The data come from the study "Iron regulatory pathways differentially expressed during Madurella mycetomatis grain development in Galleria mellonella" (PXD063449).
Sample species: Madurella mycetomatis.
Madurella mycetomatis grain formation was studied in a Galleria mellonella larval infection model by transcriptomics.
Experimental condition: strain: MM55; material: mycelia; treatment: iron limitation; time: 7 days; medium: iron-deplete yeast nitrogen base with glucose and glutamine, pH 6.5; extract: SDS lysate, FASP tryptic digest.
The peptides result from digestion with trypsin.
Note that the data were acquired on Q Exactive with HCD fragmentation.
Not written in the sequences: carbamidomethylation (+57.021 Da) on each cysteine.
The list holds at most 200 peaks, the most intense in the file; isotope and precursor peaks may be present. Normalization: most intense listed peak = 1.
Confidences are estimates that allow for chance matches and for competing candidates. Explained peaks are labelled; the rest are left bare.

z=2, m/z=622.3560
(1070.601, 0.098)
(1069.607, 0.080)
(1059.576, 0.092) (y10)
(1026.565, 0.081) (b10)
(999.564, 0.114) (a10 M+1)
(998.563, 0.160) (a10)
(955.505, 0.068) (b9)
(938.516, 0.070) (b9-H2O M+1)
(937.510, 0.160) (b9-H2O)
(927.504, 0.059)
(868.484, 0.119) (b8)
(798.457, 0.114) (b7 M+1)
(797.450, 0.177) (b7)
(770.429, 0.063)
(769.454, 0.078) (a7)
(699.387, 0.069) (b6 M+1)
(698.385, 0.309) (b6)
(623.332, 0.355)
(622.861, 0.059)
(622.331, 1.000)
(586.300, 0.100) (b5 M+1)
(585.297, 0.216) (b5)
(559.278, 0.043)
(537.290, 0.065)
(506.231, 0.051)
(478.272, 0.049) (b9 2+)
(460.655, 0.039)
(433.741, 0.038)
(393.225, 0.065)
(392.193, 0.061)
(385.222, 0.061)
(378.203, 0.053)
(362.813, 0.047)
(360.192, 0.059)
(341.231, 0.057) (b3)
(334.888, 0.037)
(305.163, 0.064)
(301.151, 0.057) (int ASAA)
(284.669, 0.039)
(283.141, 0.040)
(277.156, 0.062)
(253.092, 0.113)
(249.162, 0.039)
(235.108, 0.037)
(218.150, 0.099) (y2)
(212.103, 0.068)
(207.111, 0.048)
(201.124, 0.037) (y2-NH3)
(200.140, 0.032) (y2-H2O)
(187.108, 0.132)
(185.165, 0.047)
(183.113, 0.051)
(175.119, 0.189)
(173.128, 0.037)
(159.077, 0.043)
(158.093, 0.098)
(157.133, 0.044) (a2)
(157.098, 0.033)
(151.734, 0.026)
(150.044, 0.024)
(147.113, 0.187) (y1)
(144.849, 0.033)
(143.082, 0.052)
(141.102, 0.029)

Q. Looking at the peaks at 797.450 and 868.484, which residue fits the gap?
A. A residue mass of 71.037, that of alanine (A), matches the observed gap of 71.034.

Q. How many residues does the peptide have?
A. It has 12 residues.

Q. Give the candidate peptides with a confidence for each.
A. {"AIREDLVASAAK": "99%"}

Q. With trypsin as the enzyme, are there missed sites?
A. Yes, 1: after R3.

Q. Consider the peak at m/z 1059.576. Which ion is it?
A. Peak m/z 1059.576 -> y10: the last 10 residues (REDLVASAAK), charge 1+.

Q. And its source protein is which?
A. Peroxisomal membrane protein PEX14 (MMYC01_200009, A0A150ASF5), residues 2 to 13.